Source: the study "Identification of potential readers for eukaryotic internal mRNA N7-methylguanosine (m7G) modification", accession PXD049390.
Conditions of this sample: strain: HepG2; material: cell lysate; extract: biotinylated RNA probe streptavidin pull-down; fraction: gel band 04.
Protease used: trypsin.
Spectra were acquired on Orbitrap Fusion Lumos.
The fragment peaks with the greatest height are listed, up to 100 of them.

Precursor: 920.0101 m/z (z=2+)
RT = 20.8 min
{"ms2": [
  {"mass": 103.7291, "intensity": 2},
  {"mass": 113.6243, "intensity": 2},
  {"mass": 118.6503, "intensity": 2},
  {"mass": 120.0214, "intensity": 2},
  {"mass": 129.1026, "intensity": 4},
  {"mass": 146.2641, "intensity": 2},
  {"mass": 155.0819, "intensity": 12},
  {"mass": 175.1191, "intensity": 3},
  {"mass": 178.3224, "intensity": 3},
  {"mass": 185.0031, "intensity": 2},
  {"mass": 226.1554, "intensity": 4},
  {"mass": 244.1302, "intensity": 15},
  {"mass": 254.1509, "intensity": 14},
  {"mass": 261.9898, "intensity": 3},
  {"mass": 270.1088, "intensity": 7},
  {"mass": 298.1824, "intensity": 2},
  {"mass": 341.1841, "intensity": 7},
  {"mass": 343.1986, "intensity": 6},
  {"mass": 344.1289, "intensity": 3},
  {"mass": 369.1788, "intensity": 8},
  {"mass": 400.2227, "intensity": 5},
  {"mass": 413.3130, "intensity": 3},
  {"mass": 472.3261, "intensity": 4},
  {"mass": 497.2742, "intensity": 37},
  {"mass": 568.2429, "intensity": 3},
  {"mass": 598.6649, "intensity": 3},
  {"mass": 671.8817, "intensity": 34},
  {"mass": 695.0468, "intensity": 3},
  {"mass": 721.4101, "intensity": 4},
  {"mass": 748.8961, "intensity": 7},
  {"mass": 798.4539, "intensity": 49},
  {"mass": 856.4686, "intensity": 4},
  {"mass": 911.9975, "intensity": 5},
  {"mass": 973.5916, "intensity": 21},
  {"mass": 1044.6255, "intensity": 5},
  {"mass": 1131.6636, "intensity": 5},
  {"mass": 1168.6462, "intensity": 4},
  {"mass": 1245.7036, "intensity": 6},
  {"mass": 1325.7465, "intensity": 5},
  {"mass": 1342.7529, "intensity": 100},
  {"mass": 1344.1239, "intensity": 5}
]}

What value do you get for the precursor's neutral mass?
From (m/z − 1.00728) × 2 we get 1838.006 Da.

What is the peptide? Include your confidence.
{"KDPGVPNSAPFKEALLR": "near certain, 99%"}

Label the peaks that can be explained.
155.0819	internal-PG
175.1191	y1
244.1302	b2
254.1509	internal-PGV
270.1088	internal-DPG
341.1841	b3
369.1788	internal-DPGV
472.3261	y4
497.2742	b5
671.8817	y12^2
721.4101	y13^2
798.4539	y15^2
973.5916	y8
1044.6255	y9
1131.6636	y10
1245.7036	y11
1342.7529	y12

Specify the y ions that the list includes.
y1, y4, y8, y9, y10, y11, y12, y13 and y15.

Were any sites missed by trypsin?
2, located after K1 and K12.